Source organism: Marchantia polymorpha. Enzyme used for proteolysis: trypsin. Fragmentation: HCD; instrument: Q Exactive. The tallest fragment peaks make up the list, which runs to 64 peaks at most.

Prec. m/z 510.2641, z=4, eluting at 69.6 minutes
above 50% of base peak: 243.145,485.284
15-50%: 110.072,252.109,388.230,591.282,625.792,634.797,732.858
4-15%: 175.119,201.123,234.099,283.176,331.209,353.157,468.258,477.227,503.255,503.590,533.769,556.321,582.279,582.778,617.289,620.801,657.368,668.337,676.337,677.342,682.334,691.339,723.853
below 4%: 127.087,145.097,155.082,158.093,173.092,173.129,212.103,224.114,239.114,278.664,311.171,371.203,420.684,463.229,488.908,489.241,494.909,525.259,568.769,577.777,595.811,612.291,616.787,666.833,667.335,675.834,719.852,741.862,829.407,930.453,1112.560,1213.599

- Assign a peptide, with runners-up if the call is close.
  {"GGHTSEDRLLDSLTAPGGVR": "secure, 99%"}

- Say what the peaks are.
  175.12	y1
331.21	y3
388.23	y4
485.28	y5
243.15	y5(2+)
556.32	y6
278.66	y6(2+)
657.37	y7
252.11	b3
353.16	b4
420.68	b8(2+)
477.23	b9(2+)
533.77	b10(2+)
591.28	b11(2+)
634.80	b12(2+)
691.34	b13(2+)
741.86	b14(2+)
494.91	b14(3+)
158.09	y1-NH3
371.20	y4-NH3
468.26	y5-NH3
234.10	b3-H2O
525.26	b10-NH3(2+)
582.28	b11-H2O(2+)
625.79	b12-H2O(2+)
682.33	b13-H2O(2+)
732.86	b14-H2O(2+)
224.11	a3
127.09	int. PG-CO
145.10	int. TA-CO
155.08	int. PG
173.09	int. TA
173.13	int. SL-CO
201.12	int. SL
212.10	int. PGG
239.11	int. HT
311.17	int. PGGV
110.07	imm. H
582.78	b11-H2O(2+) iso1

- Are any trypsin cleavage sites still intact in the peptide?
  After R8; 1 in total.